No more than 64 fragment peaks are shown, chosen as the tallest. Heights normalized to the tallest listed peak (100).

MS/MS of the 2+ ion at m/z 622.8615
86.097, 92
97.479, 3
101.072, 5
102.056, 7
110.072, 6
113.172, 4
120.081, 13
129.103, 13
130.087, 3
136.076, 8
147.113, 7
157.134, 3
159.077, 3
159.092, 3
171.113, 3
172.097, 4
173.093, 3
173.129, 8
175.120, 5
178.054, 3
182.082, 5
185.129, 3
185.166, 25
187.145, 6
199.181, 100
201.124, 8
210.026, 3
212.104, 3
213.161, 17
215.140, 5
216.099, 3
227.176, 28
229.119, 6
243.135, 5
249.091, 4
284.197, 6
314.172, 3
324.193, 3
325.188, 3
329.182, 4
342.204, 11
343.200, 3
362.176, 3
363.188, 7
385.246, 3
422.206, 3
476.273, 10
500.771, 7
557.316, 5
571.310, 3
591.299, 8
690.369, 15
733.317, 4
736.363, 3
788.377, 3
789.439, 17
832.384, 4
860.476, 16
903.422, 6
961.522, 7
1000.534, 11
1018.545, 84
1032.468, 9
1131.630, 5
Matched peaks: 147.113 = y1, 363.188 = y3, 476.273 = y4, 591.299 = y5, 690.369 = y6, 789.439 = y7, 860.476 = y8, 961.522 = y9, 1018.545 = y10, 1131.630 = y11, 227.176 = b2, 284.197 = b3, 385.246 = b4, 129.103 = y1-H2O, 130.087 = y1-NH3, 1000.534 = y10-H2O, 500.771 = y10-H2O^2+, 557.316 = y11-H2O^2+, 199.181 = a2, 159.077 = internal GT, 171.113 = internal IG, 173.093 = internal TA, 173.129 = internal LS-CO, 201.124 = internal LS, 229.119 = internal DL, 314.172 = internal VVD, 329.182 = internal GTAV, 343.200 = internal IGTA, 86.097 = L/I immonium, 102.056 = E immonium
First choice: LIGTAVVDLSEK
Assignment confidence: 0.99
Modifications: none
Molecular formula: C55H97N13O19
Calculated mass: 1243.7024 Da
Matched intensity: 72%
Precursor neutral mass: 1243.708 Da
Order not fixed by the main ion series: S10-E11

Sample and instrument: For digestion, trypsin was used. The measurements used Q Exactive as the mass spectrometer and HCD for fragmentation.